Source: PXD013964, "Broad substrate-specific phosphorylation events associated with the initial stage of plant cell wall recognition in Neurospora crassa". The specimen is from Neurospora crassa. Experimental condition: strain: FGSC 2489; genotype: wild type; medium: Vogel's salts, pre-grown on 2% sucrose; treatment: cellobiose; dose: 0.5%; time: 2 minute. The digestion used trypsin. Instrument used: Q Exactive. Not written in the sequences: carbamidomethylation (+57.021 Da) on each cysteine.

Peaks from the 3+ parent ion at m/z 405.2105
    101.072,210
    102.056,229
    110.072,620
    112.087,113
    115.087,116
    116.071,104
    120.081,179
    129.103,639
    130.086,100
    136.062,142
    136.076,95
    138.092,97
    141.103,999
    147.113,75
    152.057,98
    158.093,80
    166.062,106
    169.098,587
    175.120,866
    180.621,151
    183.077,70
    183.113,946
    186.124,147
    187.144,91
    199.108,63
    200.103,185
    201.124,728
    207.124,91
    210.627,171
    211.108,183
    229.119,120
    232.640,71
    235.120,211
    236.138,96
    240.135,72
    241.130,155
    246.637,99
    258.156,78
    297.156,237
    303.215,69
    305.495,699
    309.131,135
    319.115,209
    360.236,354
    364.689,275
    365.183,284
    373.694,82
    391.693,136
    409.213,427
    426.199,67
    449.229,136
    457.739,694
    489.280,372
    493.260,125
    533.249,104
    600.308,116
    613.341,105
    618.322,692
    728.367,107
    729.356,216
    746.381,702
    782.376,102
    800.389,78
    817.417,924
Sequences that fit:
1. EVAPAQEEGKR: 0.99
Modifications: none
Theoretical neutral mass: 1212.6099 Da
Error: -0.2 ppm
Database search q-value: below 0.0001
Protein: precorrin-2 dehydrogenase (NCU07585, Q7SBH1)
Measured neutral mass: 1212.610 Da
Residues the ladder does not order: E1-V2
Peaks accounted for: internal-AP-CO at 141.103 | y7 at 817.417 | y1 at 175.120 | a2 at 201.124 | y6 at 746.381 | y8^3 at 305.495 | y8^2 at 457.739 | y5 at 618.322 | internal-AP at 169.098 | y7^2 at 409.213 | y4 at 489.280 | y3 at 360.236 | y6-NH3^2 at 365.183 | y6-H2O^2 at 364.689 | internal-PAQ at 297.156 | a1 at 102.056 | y6-NH3 at 729.356 | imm. Q at 101.072 | internal-AQ at 200.103 | b2-H2O at 211.108 | y3^2 at 180.621 | internal-GK at 186.124 | y8-NH3^2 at 449.229 | y9^2 at 493.260 | b2 at 229.119 | y5-H2O at 600.308 | imm. R-NH3 at 112.087 | y6-H2O at 728.367 | y4-H2O^2 at 236.138 | y6^2 at 373.694 | y1-NH3 at 158.093 | y7-NH3 at 800.389 | internal-APA at 240.135 | y2 at 303.215 | internal-PAQE at 426.199